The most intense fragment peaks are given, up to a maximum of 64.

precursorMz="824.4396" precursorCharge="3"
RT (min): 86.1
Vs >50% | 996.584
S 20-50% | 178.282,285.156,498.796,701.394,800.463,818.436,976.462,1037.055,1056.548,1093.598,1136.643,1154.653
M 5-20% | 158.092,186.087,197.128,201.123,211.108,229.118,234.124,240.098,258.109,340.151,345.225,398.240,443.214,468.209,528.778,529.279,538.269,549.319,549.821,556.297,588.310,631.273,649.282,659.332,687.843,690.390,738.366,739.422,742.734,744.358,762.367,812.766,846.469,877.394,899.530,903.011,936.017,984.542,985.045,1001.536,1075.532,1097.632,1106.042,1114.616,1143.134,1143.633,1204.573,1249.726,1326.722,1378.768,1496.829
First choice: EVEQYIDVVEIGTPVVINEGLR
Posterior probability: 99%
Other possibilities: n/a
Matched intensity: 60%
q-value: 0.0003
Source protein: 3-hexulose-6-phosphate synthase (hxlA, P42405)
Species: Bacillus subtilis
Neutral mass: 2470.297 Da
Fragment ions: 345.225 -> y3 | 588.310 -> y5 | 701.394 -> y6 | 800.463 -> y7 | 899.530 -> y8 | 996.584 -> y9 | 498.796 -> y9²⁺ | 1097.632 -> y10 | 549.319 -> y10²⁺ | 1154.653 -> y11 | 229.118 -> b2 | 649.282 -> b5 | 762.367 -> b6 | 877.394 -> b7 | 976.462 -> b8 | 1075.532 -> b9 | 1204.573 -> b10 | 158.092 -> y1-NH3 | 1136.643 -> y11-H2O | 1249.726 -> y12-H2O | 1378.768 -> y13-H2O | 739.422 -> y14-H2O²⁺ | 846.469 -> y16-H2O²⁺ | 903.011 -> y17-H2O²⁺ | 984.542 -> y18-H2O²⁺ | 211.108 -> b2-H2O | 340.151 -> b3-H2O | 468.209 -> b4-H2O | 631.273 -> b5-H2O | 744.358 -> b6-H2O | 201.123 -> a2 | 818.436 -> precursor-H2O³⁺ | 197.128 -> PV internal | 240.098 -> EQ-H2O internal | 258.109 -> EQ internal | 443.214 -> DVVE internal | 985.045 -> y18-H2O²⁺ iso1

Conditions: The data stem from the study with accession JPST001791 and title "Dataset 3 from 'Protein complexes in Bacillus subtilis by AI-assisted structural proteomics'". The sample under study is from Bacillus subtilis subsp. subtilis str. 168. In-cell crosslinking mass spectrometry with the cleavable crosslinker DSSO was used to map protein-protein interactions in Bacillus subtilis. For this dataset the soluble proteome of crosslinked cells was separated by protein size exclusion chromatography into pools, each digested, with crosslinked peptides enriched and fractionated by cation exchange and peptide size exclusion chromatography before LC-MS; results were used to validate AlphaFold-Multimer models. Recorded for this sample: strain: 168; material: cells, soluble proteome; treatment: in-cell crosslinking with DSSO; extract: crosslinked peptides enriched by cation exchange and size exclusion chromatography. Peptides were generated by digestion with trypsin. Acquisition instrument: Orbitrap Fusion Lumos.